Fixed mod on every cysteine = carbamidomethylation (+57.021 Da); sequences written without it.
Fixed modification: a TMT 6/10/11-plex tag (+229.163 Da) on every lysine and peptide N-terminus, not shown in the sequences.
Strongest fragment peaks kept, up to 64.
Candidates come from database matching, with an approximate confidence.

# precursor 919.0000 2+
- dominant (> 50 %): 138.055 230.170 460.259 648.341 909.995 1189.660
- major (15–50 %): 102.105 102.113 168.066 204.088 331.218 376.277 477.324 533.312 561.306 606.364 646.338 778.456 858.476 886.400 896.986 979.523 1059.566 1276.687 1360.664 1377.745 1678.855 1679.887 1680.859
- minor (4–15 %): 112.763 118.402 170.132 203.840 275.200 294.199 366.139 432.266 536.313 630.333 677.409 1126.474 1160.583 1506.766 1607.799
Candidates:
- TETSPISNTAETK, probability 99%
Mods: only the fixed ones; Calculated monoisotopic mass: 1835.9882 Da; Precursor error: -1.5 ppm; Intensity explained: 63%; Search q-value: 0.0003; Source protein: Lysine-specific demethylase (KDM3B, A0A8V0YN65); Location: 1208-1220; Organism: Gallus gallus
Labelled peaks:
- 376.277: y1
- 477.324: y2
- 606.364: y3
- 677.409: y4
- 778.456: y5
- 979.523: y7
- 1189.660: y9
- 1276.687: y10
- 1377.745: y11
- 1506.766: y12
- 331.218: b1
- 460.259: b2
- 561.306: b3
- 648.341: b4
- 858.476: b6
- 1059.566: b8
- 1160.583: b9
- 1360.664: b11
- 630.333: b4-H2O
- 432.266: a2
- 533.312: a3
- 909.995: prec-H2O++
- 230.170: whole tag

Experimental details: Species of origin: Gallus gallus. Recorded for this sample: strain: specific-pathogen-free chicken; material: bursa of Fabricius; fraction: 5. The digestion used trypsin. Fragmentation was carried out by HCD, with Q Exactive Plus as the instrument.